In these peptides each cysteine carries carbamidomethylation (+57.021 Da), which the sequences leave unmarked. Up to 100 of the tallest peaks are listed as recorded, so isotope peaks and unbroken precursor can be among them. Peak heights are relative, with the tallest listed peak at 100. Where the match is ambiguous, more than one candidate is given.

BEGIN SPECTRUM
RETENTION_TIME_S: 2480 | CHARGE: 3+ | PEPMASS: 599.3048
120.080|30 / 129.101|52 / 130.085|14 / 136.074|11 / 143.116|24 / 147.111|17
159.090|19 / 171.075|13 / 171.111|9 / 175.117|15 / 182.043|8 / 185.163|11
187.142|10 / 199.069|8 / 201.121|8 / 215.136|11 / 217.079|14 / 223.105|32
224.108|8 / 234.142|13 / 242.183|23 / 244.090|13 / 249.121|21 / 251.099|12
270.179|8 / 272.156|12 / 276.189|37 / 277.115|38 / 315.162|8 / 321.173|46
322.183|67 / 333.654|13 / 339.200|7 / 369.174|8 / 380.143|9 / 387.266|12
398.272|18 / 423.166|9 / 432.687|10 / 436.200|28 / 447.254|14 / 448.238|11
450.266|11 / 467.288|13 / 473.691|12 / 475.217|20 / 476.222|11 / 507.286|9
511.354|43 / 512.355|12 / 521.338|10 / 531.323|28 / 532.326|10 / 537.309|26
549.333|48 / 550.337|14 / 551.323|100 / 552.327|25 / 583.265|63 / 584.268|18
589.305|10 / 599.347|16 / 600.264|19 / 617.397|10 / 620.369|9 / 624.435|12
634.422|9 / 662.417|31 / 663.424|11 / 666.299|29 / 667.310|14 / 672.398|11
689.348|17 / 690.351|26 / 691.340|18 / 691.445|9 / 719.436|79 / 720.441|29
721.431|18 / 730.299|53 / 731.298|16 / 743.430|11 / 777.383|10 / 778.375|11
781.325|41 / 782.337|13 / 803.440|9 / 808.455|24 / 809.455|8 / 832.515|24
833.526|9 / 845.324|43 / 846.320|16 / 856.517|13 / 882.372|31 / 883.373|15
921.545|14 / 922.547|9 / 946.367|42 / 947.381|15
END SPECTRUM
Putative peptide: EPLKVLGITDM[Oxidation]FDSSK
Posterior probability: 99%
Mods: oxidation on M11 | Chemical formula: C79H130N18O27S | Theoretical neutral mass: 1794.9074 Da | Protein match: Glia-derived nexin (SERPINE2, P07093) | Protein positions: 306-321 | Residues the ladder does not order: E1-I8
Explained peaks: 120.080 (immonium F), 129.101 (y1-H2O+), 130.085 (y1-NH3+), 147.111 (y1+), 234.142 (y2+), 270.179 (internal VLG), 272.156 (internal GIT), 321.173 (y3+), 398.272 (internal KVLG), 423.166 (y7++), 436.200 (y4+), 450.266 (b4-H2O+), 467.288 (b9-H2O++), 473.691 (y8++), 549.333 (b5-H2O+), 550.337 (b5-H2O+ 13C), 583.265 (y5+), 584.268 (y5+ 13C), 662.417 (b6-H2O+), 663.424 (b6-H2O+ 13C), 666.299 (y6-CH4SO+), 719.436 (b7-H2O+), 720.441 (b7-H2O+ 13C), 730.299 (y6+), 731.298 (y6+ 13C), 781.325 (y7-CH4SO+), 832.515 (b8-H2O+), 833.526 (b8-H2O+ 13C), 845.324 (y7+), 846.320 (y7+ 13C), 882.372 (y8-CH4SO+), 883.373 (y8-CH4SO+ 13C), 946.367 (y8+)

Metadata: Taxon: Homo sapiens. The proteins had been digested by trypsin. The fragments were produced by HCD.